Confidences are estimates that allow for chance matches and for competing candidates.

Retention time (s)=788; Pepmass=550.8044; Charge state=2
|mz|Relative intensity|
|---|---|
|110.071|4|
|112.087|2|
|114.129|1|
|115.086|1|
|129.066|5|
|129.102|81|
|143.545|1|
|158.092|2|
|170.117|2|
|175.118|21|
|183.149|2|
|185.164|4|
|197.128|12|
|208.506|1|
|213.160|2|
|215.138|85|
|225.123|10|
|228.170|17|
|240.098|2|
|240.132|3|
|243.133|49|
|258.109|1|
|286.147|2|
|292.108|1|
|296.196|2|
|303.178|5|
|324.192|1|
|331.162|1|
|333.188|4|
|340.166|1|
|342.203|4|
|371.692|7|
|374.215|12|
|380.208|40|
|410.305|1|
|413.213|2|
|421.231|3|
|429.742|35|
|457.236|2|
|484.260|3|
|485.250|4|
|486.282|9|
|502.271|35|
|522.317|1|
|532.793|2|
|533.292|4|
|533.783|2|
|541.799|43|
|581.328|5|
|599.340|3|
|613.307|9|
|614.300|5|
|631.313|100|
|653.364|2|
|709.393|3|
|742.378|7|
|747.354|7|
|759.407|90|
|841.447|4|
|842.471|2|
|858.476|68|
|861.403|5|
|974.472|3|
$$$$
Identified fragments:
y1 +R: 175.118
y2 +Q: 303.178
y3 +A: 374.215
y4 +Q: 502.271
y5 +E: 631.313
y6 +K: 759.407
y6(2+): 380.208
y7 +V: 858.476
y7(2+): 429.742
y8(2+) +I: 486.282
b2 +EI: 243.133
b3 +V: 342.203
b5 +KE: 599.340
y1-17: 158.092
y2-17: 286.147
y4-18: 484.260
y4-17: 485.250
y5-18: 613.307
y6-17: 742.378
y6-17(2+): 371.692
y7-17: 841.447
y7-17(2+): 421.231
b2-18: 225.123
b3-18: 324.192
b5-18: 581.328
a2: 215.138
precursor-18(2+): 541.799
int. IV-28: 185.164
int. IV: 213.160
int. VK: 228.170
int. EQ-18: 240.098
int. EQ: 258.109
int. KEQA: 457.236
immonium R-17: 112.087
Sequence: EIVKEQAQR
Conf.: very strong, 99%
PTMs: none; Chemical formula: C46H81N15O16; Backbone bonds with an ion: 8 of 8; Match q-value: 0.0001; Neutral mass: 1099.594 Da; Order taken from the database: none

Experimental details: Enzyme used for proteolysis: trypsin. These are HCD spectra acquired on Orbitrap Exploris 480.